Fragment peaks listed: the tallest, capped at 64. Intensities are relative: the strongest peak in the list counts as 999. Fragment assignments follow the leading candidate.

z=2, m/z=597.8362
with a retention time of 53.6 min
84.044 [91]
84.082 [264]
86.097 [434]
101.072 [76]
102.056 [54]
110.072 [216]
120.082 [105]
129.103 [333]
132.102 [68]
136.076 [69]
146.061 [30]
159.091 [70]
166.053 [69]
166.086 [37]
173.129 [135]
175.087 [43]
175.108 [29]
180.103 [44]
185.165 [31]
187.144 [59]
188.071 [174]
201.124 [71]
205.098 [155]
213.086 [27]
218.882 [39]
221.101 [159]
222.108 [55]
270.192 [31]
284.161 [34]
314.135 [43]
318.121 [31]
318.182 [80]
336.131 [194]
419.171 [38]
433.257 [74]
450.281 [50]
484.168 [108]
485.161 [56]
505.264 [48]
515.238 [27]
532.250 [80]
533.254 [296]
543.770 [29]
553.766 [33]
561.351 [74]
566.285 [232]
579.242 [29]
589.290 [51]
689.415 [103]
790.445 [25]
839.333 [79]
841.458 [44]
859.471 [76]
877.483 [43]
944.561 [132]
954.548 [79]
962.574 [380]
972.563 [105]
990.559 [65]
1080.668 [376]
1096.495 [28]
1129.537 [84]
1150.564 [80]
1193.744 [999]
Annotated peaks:
- 205.098: y1 +W
- 318.182: y2 +L
- 270.192: b2 +RL
- 433.257: b3 +Y
- 561.351: b4 +K
- 689.415: b5 +Q
- 790.445: b6 +T
- 877.483: b7 +S
- 990.559: b8 +L
- 859.471: b7-H2O
- 972.563: b8-H2O
- 962.574: a8
- 84.044: imm. Q-NH3
- 84.082: imm. K-NH3
- 86.097: imm. L/I
- 101.072: imm. Q
- 136.076: imm. Y
- 159.091: imm. W
Peptide matches:
1. RLYKQTSLW - near certain
Molecular formula: C56H87N15O14
Precursor error: +1.8 ppm
Explained intensity: 30%
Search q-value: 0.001
Observed mass: 1193.658 Da
Order not shown by the fragments: R1-L2

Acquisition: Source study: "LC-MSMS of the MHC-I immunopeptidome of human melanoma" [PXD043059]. The sample was prepared from Homo sapiens. Experimental condition: extract: MHC class I immunoprecipitated peptides. These are peptides measured without any protease digest. Spectra were acquired on orbitrap.